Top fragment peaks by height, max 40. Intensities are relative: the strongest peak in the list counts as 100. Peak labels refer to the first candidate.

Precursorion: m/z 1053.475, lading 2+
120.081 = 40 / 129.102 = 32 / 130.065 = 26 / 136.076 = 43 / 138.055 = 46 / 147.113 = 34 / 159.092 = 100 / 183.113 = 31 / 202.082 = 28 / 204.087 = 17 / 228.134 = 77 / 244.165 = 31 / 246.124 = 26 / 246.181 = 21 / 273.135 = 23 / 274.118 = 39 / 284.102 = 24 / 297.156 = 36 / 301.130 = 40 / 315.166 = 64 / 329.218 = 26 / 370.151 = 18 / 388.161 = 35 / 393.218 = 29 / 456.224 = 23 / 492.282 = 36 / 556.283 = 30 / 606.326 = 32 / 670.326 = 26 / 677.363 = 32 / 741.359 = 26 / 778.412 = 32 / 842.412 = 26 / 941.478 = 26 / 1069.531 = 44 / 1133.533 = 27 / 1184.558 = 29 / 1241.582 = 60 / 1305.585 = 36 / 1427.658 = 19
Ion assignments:
y1 +K 147.113
y2 +V 246.181
y3 +M[Oxidation] 393.218
y4 +Y 556.283
y5 +N 670.326
y6 +A 741.359
y7 +T 842.412
y10 +GAY 1133.533
y12 +GN[Deamidated] 1305.585
b2 +IN 228.134
b3 +S 315.166
y1-H2O 129.102
y3-CH4SO 329.218
y4-CH4SO 492.282
y5-CH4SO 606.326
y6-CH4SO 677.363
y7-CH4SO 778.412
y8-CH4SO 941.478
y10-CH4SO 1069.531
y11-CH4SO 1184.558
y12-CH4SO 1241.582
y13-CH4SO 1427.658
b3-H2O 297.156
int NS 202.082
int SW-CO 246.124
int WN-CO 273.135
int SW 274.118
int WN 301.130
int NSW-H2O 370.151
int NSW 388.161
imm(Y) 136.076
imm(W) 159.092
Potential peptides: {"INSWNWGN[Deamidated]GAYTANYM[Oxidation]VK": "fairly high"}
Monoisotopic mass: 2104.9313 Da
Source protein: Lipoprotein (TDE_0139, Q73RF0)
Position in protein: 493-510
Protein's organism: Treponema denticola
Stretches of unproven order: I1-N2, W4-W6, G7-N8, G9-Y11

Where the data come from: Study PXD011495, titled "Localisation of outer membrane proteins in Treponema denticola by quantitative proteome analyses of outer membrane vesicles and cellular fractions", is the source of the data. The sample derives from Treponema denticola ATCC 35405. Recorded for this sample: strain: ATCC 35405. Peptides were produced with trypsin as the protease. Measured on Q Exactive.